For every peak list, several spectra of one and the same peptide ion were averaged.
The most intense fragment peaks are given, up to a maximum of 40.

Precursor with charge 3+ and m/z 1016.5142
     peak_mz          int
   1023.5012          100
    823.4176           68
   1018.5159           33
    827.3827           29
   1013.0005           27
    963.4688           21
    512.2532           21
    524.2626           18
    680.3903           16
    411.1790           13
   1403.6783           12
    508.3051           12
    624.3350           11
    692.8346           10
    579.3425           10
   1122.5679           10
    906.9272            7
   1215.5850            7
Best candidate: PSLPLATSQTSMSTPPTDLVPVPEAGYYK (90%)
Elemental formula: C137H215N31O45S; Calculated monoisotopic mass: 3046.5209 Da; Explained intensity: 70%; Backbone bonds with an ion: 7 of 28; Residues the ladder does not order: P1-L5, S8-T14, P15-L19, P21-V22, P23-K29
Fragment annotation: PPTD internal = 411.1790, b5 = 508.3051, y9^2 = 512.2532, PPTDL internal = 524.2626, b6 = 579.3425, b7 = 680.3903, y15^2 = 823.4176, y7 = 827.3827, y9 = 1023.5012, y10 = 1122.5679

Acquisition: Biological source: Zea mays. Acquired with CID fragmentation.